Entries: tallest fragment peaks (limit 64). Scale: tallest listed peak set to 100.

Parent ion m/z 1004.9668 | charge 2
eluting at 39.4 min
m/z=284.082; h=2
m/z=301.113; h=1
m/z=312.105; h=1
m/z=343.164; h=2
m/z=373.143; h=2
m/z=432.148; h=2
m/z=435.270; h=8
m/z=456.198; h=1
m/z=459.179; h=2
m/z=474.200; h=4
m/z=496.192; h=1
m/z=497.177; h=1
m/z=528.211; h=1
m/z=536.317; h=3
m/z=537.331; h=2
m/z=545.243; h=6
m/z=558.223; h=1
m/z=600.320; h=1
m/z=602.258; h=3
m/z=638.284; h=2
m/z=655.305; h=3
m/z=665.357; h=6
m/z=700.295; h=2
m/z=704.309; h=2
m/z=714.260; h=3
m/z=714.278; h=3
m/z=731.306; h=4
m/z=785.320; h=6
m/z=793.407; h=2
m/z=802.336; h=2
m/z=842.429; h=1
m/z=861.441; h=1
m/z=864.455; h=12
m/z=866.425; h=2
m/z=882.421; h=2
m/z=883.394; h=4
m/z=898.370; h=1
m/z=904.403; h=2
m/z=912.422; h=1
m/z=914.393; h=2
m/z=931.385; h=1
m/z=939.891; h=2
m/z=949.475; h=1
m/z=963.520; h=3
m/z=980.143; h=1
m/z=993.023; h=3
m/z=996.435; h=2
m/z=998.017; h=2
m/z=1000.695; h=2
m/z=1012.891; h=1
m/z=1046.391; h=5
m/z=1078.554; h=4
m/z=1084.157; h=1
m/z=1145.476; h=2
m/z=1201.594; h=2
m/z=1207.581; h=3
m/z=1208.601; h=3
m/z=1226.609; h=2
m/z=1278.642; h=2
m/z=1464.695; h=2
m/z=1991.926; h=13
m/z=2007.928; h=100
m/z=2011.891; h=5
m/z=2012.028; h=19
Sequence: MLNDAGEAEDVAQETFLR
Match confidence: very high
PTMs: none
Molecular formula: C84H133N23O32S
Mass error: -0.9 ppm
Matched intensity: 30%
Bonds covered: 12 of 17
From protein: RNA polymerase sigma factor (CCNA_02837, A0A0H3CAU3)
Measured neutral mass: 2007.919 Da
Identified fragments:
m/z=284.082; h=2; id=?
m/z=301.113; h=1; id=internal NDA
m/z=312.105; h=1; id=?
m/z=343.164; h=2; id=?
m/z=373.143; h=2; id=?
m/z=432.148; h=2; id=?
m/z=435.270; h=8; id=y3
m/z=456.198; h=1; id=b4-H2O
m/z=459.179; h=2; id=?
m/z=474.200; h=4; id=b4
m/z=496.192; h=1; id=?
m/z=497.177; h=1; id=?
m/z=528.211; h=1; id=b5-NH3
m/z=536.317; h=3; id=y4
m/z=537.331; h=2; id=?
m/z=545.243; h=6; id=b5
m/z=558.223; h=1; id=?
m/z=600.320; h=1; id=?
m/z=602.258; h=3; id=b6
m/z=638.284; h=2; id=?
m/z=655.305; h=3; id=?
m/z=665.357; h=6; id=y5
m/z=700.295; h=2; id=?
m/z=704.309; h=2; id=?
m/z=714.260; h=3; id=?
m/z=714.278; h=3; id=b7-NH3
m/z=731.306; h=4; id=b7
m/z=785.320; h=6; id=b8-NH3
m/z=793.407; h=2; id=y6
m/z=802.336; h=2; id=b8
m/z=842.429; h=1; id=?
m/z=861.441; h=1; id=?
m/z=864.455; h=12; id=y7
m/z=866.425; h=2; id=?
m/z=882.421; h=2; id=?
m/z=883.394; h=4; id=?
m/z=898.370; h=1; id=?
m/z=904.403; h=2; id=?
m/z=912.422; h=1; id=?
m/z=914.393; h=2; id=?
m/z=931.385; h=1; id=b9
m/z=939.891; h=2; id=?
m/z=949.475; h=1; id=?
m/z=963.520; h=3; id=y8
m/z=980.143; h=1; id=?
m/z=993.023; h=3; id=?
m/z=996.435; h=2; id=prec-NH3 2+
m/z=998.017; h=2; id=?
m/z=1000.695; h=2; id=?
m/z=1012.891; h=1; id=?
m/z=1046.391; h=5; id=b10
m/z=1078.554; h=4; id=y9
m/z=1084.157; h=1; id=?
m/z=1145.476; h=2; id=b11
m/z=1201.594; h=2; id=?
m/z=1207.581; h=3; id=y10
m/z=1208.601; h=3; id=?
m/z=1226.609; h=2; id=?
m/z=1278.642; h=2; id=y11
m/z=1464.695; h=2; id=y13
m/z=1991.926; h=13; id=?
m/z=2007.928; h=100; id=?
m/z=2011.891; h=5; id=?
m/z=2012.028; h=19; id=?

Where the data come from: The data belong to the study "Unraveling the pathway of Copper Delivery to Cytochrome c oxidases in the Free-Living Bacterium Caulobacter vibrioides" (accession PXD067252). Source species: Caulobacter vibrioides NA1000. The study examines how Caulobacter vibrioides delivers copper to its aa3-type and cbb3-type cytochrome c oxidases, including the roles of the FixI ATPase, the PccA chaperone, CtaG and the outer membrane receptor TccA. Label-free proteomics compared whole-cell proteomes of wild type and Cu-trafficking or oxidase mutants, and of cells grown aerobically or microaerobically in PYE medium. Experimental condition: strain: NA1000; material: whole cells. Peptides were generated by digestion with trypsin. Data were collected on timsTOF Pro.